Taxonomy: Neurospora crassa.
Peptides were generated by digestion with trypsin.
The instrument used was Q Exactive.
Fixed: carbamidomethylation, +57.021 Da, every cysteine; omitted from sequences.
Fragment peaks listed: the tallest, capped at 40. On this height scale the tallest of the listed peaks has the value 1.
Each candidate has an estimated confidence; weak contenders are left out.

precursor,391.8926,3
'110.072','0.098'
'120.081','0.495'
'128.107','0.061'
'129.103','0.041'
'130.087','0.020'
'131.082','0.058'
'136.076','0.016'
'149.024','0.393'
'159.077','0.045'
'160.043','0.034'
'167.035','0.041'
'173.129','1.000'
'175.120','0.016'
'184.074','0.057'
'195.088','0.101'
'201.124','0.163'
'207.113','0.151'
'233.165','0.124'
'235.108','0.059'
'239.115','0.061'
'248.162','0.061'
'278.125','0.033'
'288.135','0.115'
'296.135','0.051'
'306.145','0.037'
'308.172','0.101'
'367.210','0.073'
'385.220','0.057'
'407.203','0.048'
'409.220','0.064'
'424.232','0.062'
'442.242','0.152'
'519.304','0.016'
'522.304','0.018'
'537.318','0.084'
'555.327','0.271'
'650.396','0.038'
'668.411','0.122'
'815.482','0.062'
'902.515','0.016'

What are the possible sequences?
SLASFILGHTK
P(correct): 99%
Other possibilities: nothing close

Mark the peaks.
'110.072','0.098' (imm(H))
'120.081','0.495' (imm(F))
'128.107','0.061' (?)
'129.103','0.041' (y1-H2O)
'130.087','0.020' (y1-NH3)
'131.082','0.058' (internal-AS-CO)
'136.076','0.016' (?)
'149.024','0.393' (?)
'159.077','0.045' (internal-AS)
'160.043','0.034' (?)
'167.035','0.041' (?)
'173.129','1.000' (a2)
'175.120','0.016' (?)
'184.074','0.057' (?)
'195.088','0.101' (internal-GH)
'201.124','0.163' (b2)
'207.113','0.151' (internal-SF-CO)
'233.165','0.124' (?)
'235.108','0.059' (internal-SF)
'239.115','0.061' (internal-HT)
'248.162','0.061' (y2)
'278.125','0.033' (internal-GHT-H2O)
'288.135','0.115' (internal-ASF-H2O)
'296.135','0.051' (internal-GHT)
'306.145','0.037' (internal-ASF)
'308.172','0.101' (internal-LGH)
'367.210','0.073' (y3-H2O)
'385.220','0.057' (y3)
'407.203','0.048' (?)
'409.220','0.064' (internal-LGHT)
'424.232','0.062' (y4-H2O)
'442.242','0.152' (y4)
'519.304','0.016' (?)
'522.304','0.018' (?)
'537.318','0.084' (y5-H2O)
'555.327','0.271' (y5)
'650.396','0.038' (y6-H2O)
'668.411','0.122' (y6)
'815.482','0.062' (y7)
'902.515','0.016' (y8)

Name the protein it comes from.
Nucleoporin Nup159/Nup146 N-terminal domain-containing protein (NCU08604, Q7SDF8), residues 1182 to 1192.